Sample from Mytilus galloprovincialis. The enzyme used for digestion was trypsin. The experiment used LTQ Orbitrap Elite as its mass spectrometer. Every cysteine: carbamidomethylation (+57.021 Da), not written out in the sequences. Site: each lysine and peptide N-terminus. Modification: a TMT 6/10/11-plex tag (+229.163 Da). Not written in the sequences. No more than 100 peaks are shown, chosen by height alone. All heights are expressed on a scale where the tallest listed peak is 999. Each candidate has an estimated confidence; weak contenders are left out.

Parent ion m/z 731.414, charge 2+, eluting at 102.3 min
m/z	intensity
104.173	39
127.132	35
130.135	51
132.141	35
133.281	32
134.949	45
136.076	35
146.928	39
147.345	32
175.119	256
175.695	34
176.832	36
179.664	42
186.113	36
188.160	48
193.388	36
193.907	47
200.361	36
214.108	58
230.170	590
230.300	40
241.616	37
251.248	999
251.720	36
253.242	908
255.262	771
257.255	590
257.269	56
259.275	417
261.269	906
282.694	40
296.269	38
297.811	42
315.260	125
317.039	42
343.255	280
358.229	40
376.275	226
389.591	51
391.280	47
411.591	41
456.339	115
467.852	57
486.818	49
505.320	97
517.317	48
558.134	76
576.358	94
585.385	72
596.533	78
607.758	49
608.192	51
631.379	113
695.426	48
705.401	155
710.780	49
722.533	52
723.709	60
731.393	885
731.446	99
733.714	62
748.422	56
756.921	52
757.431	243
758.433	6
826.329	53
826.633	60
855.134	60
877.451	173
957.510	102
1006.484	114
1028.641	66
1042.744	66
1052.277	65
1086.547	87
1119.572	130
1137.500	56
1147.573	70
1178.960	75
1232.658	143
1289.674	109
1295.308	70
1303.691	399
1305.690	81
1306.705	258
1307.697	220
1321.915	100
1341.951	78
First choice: LLEGDEAEK (confident, 99%)
Cleavages seen: 7 of 8
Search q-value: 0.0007
Protein's organism: Mytilus galloprovincialis
Precursor neutral mass: 1460.813 Da
Order not fixed by the main ion series: G4-D5
Annotation:
- intact tag, 230.170
- b1, 343.255
- b5, 757.431
- y1, 376.275
- y6, 877.451
- y4, 705.401
- y8, 1119.572
- a1, 315.260
- b2, 456.339
- y7, 1006.484
- b7, 957.510
- y2, 505.320
- y3, 576.358
- b8, 1086.547
- b3, 585.385
- tag reporter, 130.135
- tag reporter, 127.132
- b5 iso1, 758.433